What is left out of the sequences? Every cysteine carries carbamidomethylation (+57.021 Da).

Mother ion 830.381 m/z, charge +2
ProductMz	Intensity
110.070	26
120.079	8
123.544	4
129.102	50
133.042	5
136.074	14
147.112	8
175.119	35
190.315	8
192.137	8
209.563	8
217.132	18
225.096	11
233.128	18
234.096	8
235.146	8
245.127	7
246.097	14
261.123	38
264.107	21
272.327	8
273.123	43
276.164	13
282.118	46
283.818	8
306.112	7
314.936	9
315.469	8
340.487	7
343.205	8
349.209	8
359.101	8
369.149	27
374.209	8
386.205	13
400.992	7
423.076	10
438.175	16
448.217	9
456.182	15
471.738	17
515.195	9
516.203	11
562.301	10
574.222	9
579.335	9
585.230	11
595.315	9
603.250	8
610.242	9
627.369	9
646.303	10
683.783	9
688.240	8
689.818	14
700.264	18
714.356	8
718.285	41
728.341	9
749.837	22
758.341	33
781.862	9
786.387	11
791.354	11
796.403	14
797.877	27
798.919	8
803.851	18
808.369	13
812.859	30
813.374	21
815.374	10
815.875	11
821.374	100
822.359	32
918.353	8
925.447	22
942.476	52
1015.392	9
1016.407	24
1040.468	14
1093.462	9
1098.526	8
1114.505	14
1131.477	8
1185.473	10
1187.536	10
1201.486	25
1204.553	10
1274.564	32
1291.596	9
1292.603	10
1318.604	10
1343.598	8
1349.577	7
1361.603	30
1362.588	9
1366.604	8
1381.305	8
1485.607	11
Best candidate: GSHSSFDEAYFRTR (near certain)
Modified residues: none
Bonds covered: 10 of 13
Neutral mass: 1658.747 Da
Fragment matches: y1+ at 175.12, y2+ at 276.16, y4+ at 579.34, y7+ at 942.48, y7++ at 471.74, y9+ at 1204.55, y10+ at 1291.60, y10++ at 646.30, y11++ at 689.82, y12++ at 758.34, b3+ at 282.12, b4+ at 369.15, b5+ at 456.18, b6+ at 603.25, b7+ at 718.29, b9+ at 918.35, b13+ at 1485.61, y4-NH3+ at 562.30, y6-NH3+ at 796.40, y7-NH3+ at 925.45, y8-NH3+ at 1040.47, y9-NH3+ at 1187.54, y10-NH3+ at 1274.56, y11-NH3+ at 1361.60, y12-NH3++ at 749.84, b3-H2O+ at 264.11, b5-H2O+ at 438.18, b6-H2O+ at 585.23, b7-H2O+ at 700.26, b12-H2O++ at 683.78, precursor-H2O++ at 821.37, SH internal at 225.10, imm H at 110.07, imm F at 120.08, imm Y at 136.07, y10+ isotope at 1292.60

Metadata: Experimental condition: run type: standard. MS/MS fragmentation: HCD. These are synthetic peptides, not a digest.